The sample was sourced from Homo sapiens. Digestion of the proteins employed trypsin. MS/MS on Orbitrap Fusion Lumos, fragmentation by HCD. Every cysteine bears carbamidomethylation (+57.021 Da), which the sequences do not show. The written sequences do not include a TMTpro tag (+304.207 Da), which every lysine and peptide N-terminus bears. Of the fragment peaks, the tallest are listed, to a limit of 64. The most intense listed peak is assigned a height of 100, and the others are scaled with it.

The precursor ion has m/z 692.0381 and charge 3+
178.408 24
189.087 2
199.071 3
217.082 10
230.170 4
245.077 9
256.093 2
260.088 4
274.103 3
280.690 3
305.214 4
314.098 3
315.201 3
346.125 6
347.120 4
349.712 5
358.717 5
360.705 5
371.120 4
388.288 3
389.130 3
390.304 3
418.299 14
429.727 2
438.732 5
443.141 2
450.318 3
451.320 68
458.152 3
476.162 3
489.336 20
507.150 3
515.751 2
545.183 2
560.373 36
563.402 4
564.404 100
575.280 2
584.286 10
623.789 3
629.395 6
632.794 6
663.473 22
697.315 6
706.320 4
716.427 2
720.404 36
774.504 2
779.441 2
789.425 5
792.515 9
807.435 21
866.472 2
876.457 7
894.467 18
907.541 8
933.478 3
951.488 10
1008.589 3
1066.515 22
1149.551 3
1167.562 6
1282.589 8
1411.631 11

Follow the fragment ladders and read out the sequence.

The precursor ion at m/z 692.0381 carries charge 3+, so its neutral mass is 2073.092 Da.

Here is the y series, read from the C-terminus and starting from water plus a proton (19.018):
y1 451.320: +432.302 = K(+304.21)
y2 564.404: +113.084 = L/I
y3 663.473: +99.069 = V
y4 792.515: +129.042 = E
y5 907.541: +115.026 = D
y6 1008.589: +101.048 = T
MH+ exceeds the last y ion by 1065.51, corresponding to an open gap

b-ion ladder, read starting at the N-terminus, from a single proton (1.007):
b1 418.299: +417.292 = L/I with the terminal +304.21
b2 489.336: +71.037 = A
b3 560.373: +71.037 = A
b4 720.404: +160.031 = C(+57.02)
b5 807.435: +87.031 = S
b6 894.467: +87.032 = S
b7 951.488: +57.021 = G
b8 1066.515: +115.027 = D
b9 1167.562: +101.047 = T
b10 1282.589: +115.027 = D
b11 1411.631: +129.042 = E
Gap from the last b ion to MH+ - H2O: 644.46 = an open gap

Record: peptide LAACSSGDTDEVLK, matched; mass 2073.091 Da, calculated. Telling L from I takes more than these masses.

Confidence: 0.99
Matched peaks: 564.404: y2, 451.320: y1, 560.373: b3, 720.404: b4, 1066.515: b8, 663.473: y3, 807.435: b5, 489.336: b2, 894.467: b6, 418.299: b1, 1411.631: b11, 217.082: int. DT, 951.488: b7, 245.077: int. DE, 792.515: y4, 907.541: y5, 1282.589: b10, 876.457: b6-H2O, 346.125: int. TDE, 1167.562: b9, 789.425: b5-H2O, 347.120: int. SSGD, 305.214: intact tag, 260.088: int. SGD, 199.071: int. DT-H2O, 1149.551: b9-H2O, 274.103: int. GDT, 933.478: b7-H2O, 390.304: a1, 389.130: int. GDTD, 1008.589: y6, 779.441: a5, 189.087: int. DT-CO, 866.472: a6, 774.504: y4-H2O, 256.093: int. GDT-H2O